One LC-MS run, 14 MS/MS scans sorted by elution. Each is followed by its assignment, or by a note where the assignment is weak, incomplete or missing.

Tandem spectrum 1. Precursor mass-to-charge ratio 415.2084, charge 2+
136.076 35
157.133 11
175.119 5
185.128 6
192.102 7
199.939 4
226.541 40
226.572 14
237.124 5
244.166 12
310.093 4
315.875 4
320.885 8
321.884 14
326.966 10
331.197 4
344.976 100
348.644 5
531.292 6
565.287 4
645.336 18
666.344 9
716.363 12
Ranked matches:
  YTAYSPK 75%
  none of these 25%
Measured neutral mass: 828.402 Da
Explained peaks: imm Y 136.076, a2 237.124, y2 244.166, y3 331.197, y5 565.287, y6 666.344

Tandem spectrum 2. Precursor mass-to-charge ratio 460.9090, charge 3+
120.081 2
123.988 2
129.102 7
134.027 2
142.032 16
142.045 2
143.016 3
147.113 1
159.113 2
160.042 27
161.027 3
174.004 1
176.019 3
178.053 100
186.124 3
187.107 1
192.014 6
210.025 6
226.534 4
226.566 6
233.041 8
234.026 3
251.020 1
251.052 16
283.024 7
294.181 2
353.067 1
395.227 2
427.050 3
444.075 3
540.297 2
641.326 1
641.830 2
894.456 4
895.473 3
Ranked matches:
  VSDGKGGSANLTFK 90%
Mass error: +0.5 ppm; Matched intensity: 9%; Measured neutral mass: 1379.705 Da; Termini: one end was not made by the enzyme
Explained peaks: imm F 120.081, y1-H2O 129.102, y1 147.113, a2 159.113, b2 187.107, y2 294.181, y3 395.227, y11²⁺ 540.297, y13²⁺ 641.326, y13²⁺ isotope 641.830

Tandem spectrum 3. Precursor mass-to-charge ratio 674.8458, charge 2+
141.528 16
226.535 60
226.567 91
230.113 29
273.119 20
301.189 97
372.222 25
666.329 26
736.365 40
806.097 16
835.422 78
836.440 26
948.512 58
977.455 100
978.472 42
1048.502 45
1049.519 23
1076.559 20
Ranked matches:
  GNTQIVVQDAPGK plus a sodium ion in place of a proton (+21.982 Da), site not determined 90%
Measured neutral mass: 1347.677 Da
Explained peaks: TQ internal 230.113, b3 273.119, y3 301.189, y4 372.222, prec-NH3²⁺ 666.329, y7 736.365, y8 835.422, y9 948.512, b9 977.455, b10 1048.502, y10 1076.559

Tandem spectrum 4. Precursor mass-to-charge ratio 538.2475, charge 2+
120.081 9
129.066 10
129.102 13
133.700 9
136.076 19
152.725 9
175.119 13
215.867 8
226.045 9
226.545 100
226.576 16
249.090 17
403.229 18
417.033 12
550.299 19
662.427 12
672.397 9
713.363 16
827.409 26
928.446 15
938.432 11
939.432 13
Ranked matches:
  M[Oxidation]TNYFVER 99%
Mass error: +0.0 ppm; Matched intensity: 40%; Measured neutral mass: 1074.480 Da; Termini: one end was not made by the enzyme
Explained peaks: imm F 120.081, imm Y 136.076, y1 175.119, b2 249.090, y3 403.229, y4 550.299, y5 713.363, y6 827.409, y7 928.446

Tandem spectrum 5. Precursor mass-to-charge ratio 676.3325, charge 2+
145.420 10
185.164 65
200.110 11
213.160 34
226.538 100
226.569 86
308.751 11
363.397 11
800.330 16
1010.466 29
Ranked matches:
  IVEPLNKYM[Oxidation]ND 85%
  none of these 15%
Mass error: +1.1 ppm; Matched intensity: 39%; Measured neutral mass: 1350.650 Da; Termini: one end was not made by the enzyme
Explained peaks: a2 185.164, b2 213.160, y6 800.330, y8 1010.466

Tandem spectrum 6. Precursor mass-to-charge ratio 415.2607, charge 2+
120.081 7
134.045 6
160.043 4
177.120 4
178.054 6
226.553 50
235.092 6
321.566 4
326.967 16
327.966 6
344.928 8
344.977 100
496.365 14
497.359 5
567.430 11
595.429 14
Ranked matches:
  RILIVTD 95%
Mass error: -0.1 ppm; Matched intensity: 15%; Measured neutral mass: 828.507 Da; Termini: one end was not made by the enzyme
Explained peaks: y1 134.045, y2 235.092, b4 496.365, b5 595.429

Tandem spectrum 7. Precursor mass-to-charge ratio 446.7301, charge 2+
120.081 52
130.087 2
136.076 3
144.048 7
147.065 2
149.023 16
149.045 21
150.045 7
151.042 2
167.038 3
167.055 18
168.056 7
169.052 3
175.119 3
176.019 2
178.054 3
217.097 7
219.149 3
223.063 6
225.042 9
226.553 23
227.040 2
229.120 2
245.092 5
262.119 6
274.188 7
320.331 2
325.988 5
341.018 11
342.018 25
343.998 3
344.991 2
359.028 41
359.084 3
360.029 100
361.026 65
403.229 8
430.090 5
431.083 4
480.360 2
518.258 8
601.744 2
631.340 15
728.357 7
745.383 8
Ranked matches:
  FNLN[Deamidated]EVR 99%
Mass error: +0.7 ppm; Matched intensity: 22%; Measured neutral mass: 891.446 Da
Explained peaks: imm F 120.081, y1 175.119, b2-NH3 245.092, b2 262.119, y2 274.188, y3 403.229, y4 518.258, y5 631.340, y6-NH3 728.357, y6 745.383

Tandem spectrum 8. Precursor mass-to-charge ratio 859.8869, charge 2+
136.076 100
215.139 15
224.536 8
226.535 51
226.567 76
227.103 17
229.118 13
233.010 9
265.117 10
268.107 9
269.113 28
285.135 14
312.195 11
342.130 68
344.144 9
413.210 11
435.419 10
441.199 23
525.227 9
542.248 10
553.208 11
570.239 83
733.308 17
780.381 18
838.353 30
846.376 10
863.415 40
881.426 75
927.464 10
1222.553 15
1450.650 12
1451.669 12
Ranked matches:
  FHNGNPLTPEDVEYS 90%
Mass error: +0.5 ppm; Matched intensity: 72%; Measured neutral mass: 1717.759 Da; Termini: one end was not made by the enzyme
Explained peaks: imm Y 136.076, LT internal 215.139, PE internal 227.103, VE internal 229.118, y2 269.113, b2 285.135, PED internal 342.130, EDV internal 344.144, PEDV internal 441.199, a5 542.248, b5-NH3 553.208, b5 570.239, PEDVEY internal 733.308, b7 780.381, y7 838.353, b8-H2O 863.415, b8 881.426, b11 1222.553, b13 1450.650

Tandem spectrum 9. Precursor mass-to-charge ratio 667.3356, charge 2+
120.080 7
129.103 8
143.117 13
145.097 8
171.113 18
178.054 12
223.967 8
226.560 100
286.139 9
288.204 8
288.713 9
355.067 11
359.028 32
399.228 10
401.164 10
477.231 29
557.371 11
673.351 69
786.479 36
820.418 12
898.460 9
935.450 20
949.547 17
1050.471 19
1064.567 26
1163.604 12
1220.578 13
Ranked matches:
  LGLN[Deamidated]DFPVSGDAK 99%
Mass error: +0.4 ppm; Matched intensity: 44%; Measured neutral mass: 1332.657 Da
Explained peaks: imm F 120.080, y1-H2O 129.103, a2 143.117, b2 171.113, GLN[Deamidated] internal 286.139, b4 399.228, GLN[Deamidated]D internal 401.164, y5 477.231, y7 673.351, y8 820.418, y9 935.450, y10 1050.471, y12 1220.578

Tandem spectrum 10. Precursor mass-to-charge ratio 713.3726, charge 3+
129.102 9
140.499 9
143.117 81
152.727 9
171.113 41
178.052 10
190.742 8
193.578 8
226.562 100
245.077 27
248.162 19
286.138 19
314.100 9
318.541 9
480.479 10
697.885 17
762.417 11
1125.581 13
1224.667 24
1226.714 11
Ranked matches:
  AVDESIEAVVN[Deamidated]DHGLLQVTK 45%
  AVDESIEAVVNDHGLLQ[Deamidated]VTK 40%
  none of these 15%
These differ only in where the modification sits.
Measured neutral mass: 2137.096 Da
Explained peaks for the first candidate: y1-H2O 129.102, a2 143.117, b2 171.113, DE internal 245.077, y2 248.162, b3 286.138, y13²⁺ 697.885, y14²⁺ 762.417, y10 1125.581, y11 1224.667

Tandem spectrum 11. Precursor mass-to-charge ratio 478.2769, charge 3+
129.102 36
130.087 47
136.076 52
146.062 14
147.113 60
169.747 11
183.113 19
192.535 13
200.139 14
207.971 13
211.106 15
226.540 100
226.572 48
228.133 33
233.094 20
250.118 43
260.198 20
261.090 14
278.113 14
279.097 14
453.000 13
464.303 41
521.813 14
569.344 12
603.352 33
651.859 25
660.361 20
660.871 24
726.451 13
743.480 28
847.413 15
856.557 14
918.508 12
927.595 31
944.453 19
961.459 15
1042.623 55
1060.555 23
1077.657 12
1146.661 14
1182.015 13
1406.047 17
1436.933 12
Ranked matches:
  INYDALIRDVLK 99%
Mass error: +0.2 ppm; Matched intensity: 58%; Measured neutral mass: 1431.809 Da; Termini: one end was not made by the enzyme
Explained peaks: y1-H2O 129.102, y1-NH3 130.087, imm Y 136.076, y1 147.113, a2 200.139, b2-NH3 211.106, b2 228.133, NY-CO internal 250.118, y2 260.198, NY internal 278.113, YD internal 279.097, y8²⁺ 464.303, y9²⁺ 521.813, y10²⁺ 603.352, y11-NH3²⁺ 651.859, y11²⁺ 660.361, y6-NH3 726.451, y6 743.480, y7 856.557, y8 927.595, y9 1042.623

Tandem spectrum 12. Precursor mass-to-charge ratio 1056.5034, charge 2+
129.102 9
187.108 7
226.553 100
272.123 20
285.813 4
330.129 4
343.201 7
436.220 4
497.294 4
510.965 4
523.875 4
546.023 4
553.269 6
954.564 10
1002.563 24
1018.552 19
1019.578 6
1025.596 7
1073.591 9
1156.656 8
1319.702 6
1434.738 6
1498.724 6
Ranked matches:
  GVDVDQDYM[Oxidation]APGVVLTSAMK 85%
  none of these 15%
Mass error: +0.4 ppm; Matched intensity: 30%; Measured neutral mass: 2110.992 Da; Termini: one end was not made by the enzyme
Explained peaks: a2 129.102, b3 272.123, DVD internal 330.129, y4 436.220, y10 1002.563, y11 1073.591, y13-CH4SO 1319.702, y14 1498.724

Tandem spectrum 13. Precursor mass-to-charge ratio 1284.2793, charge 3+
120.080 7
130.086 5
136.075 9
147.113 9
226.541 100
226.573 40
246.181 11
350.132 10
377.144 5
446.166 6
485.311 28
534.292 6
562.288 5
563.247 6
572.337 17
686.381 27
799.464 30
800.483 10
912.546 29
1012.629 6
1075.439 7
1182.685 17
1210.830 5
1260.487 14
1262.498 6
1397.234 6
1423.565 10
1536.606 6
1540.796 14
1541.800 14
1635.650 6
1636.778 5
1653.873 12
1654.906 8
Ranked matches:
  YEGLVC[Carbamidomethyl]DFMEYLVSFGGDVLDEQ[Deamidated]GNVIINSPAAVK at M+1 75%
  YEGLVC[Carbamidomethyl]DFMEYLVSFGGDVLDEQGNVIINSPAAVK at M+2 10%
  none of these 15%
The extra dalton could be deamidation or an isotope peak.
Measured neutral mass: 3849.816 Da (M+1 peak)
Explained peaks for the first candidate: imm F 120.080, y1-NH3 130.086, imm Y 136.075, y1 147.113, y2 246.181, b3 350.132, FGGD internal 377.144, y5 485.311, a5 534.292, b5 562.288, y6 572.337, y7 686.381, y8 799.464, y9 912.546, y12 1182.685

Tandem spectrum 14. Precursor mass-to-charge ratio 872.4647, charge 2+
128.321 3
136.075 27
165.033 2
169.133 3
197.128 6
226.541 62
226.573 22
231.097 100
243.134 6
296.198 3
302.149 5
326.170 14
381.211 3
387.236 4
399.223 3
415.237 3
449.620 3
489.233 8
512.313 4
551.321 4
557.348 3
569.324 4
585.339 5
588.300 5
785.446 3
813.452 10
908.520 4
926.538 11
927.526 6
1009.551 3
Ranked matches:
  ELVGLGPFIPVEYVPD 45%
  EIVGLGPFIPVEYVPD 45%
The sequence fits with Ile and with Leu.
Measured neutral mass: 1742.915 Da
Explained peaks for the first candidate: imm Y 136.075, PV-CO internal 169.133, PV internal 197.128, y2 231.097, b2 243.134, GPF internal 302.149, PVE internal 326.170, b4-H2O 381.211, b4 399.223, LGPF internal 415.237, PVEY internal 489.233, b5 512.313, b6-H2O 551.321, b6 569.324, PVEYV internal 588.300, b8 813.452, b9-H2O 908.520, b9 926.538

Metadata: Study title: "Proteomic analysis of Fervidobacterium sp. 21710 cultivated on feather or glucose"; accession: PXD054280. Experimental condition: organism: Fervidobacterium sp; strain: DSM 21710; genome: CP126500. The digesting enzyme was trypsin. Instrument: Orbitrap Exploris 480.